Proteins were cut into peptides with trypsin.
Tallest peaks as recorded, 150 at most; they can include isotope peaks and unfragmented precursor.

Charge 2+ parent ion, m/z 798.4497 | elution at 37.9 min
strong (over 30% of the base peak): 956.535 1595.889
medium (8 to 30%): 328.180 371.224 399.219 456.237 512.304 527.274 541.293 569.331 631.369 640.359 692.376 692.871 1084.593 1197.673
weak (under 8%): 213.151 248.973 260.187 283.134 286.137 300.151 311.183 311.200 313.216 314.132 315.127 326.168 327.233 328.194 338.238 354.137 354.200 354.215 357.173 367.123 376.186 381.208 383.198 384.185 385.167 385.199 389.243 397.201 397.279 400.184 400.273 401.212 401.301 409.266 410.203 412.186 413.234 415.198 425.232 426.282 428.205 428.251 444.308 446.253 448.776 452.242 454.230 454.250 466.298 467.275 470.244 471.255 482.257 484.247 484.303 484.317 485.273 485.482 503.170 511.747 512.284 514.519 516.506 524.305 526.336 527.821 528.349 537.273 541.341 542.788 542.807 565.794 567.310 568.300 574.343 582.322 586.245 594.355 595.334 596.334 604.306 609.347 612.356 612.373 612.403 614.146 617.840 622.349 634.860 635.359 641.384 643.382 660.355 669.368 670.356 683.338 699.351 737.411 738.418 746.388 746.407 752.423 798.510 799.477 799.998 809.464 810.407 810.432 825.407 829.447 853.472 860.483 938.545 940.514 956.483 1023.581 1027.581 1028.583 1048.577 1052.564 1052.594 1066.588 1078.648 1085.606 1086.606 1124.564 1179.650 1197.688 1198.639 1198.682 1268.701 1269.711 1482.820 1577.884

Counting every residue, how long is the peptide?
A total of 16 residues.

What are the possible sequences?
IVN(deam)ALGAPIDGKGEIK
Confidence: confident, 99%

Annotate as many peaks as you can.
286.14: VN(deam)A internal
300.15: N(deam)AL internal
326.17: PID internal
328.18: b3
357.17: N(deam)ALG internal
371.22: y3-H2O
381.21: b4-H2O
389.24: y3
399.22: b4
428.25: y4-H2O
446.25: y4
512.30: b5
542.81: y11++
567.31: b12-NH3++
569.33: b6
574.34: y5
595.33: b13-H2O++
622.35: b7-H2O
631.37: y6
634.86: y13++
635.36: y13++ M+1
640.36: b7
660.36: b14-NH3++
692.38: y14++
692.87: y14++ M+1
737.41: b8
746.41: y7
938.55: y9-H2O
956.54: y9
1027.58: y10
1028.58: y10 M+1
1066.59: y11-H2O
1084.59: y11
1085.61: y11 M+1
1086.61: y11 M+2
1179.65: y12-H2O
1197.69: y12
1268.70: y13
1269.71: y13 M+1
1482.82: y15
1595.89: prec

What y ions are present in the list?
y3, y4, y5, y6, y7, y9, y10, y11, y12, y13, y14 and y15.

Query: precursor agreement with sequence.
Theory gives m/z 798.4538; the error is then -5.1 ppm.

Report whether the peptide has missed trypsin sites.
The missed-cleavage count is 1, with no cut after K12.

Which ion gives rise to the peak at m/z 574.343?
The ion observed at m/z 574.343 is y5. It represents the last 5 residues (KGEIK), charge 1+.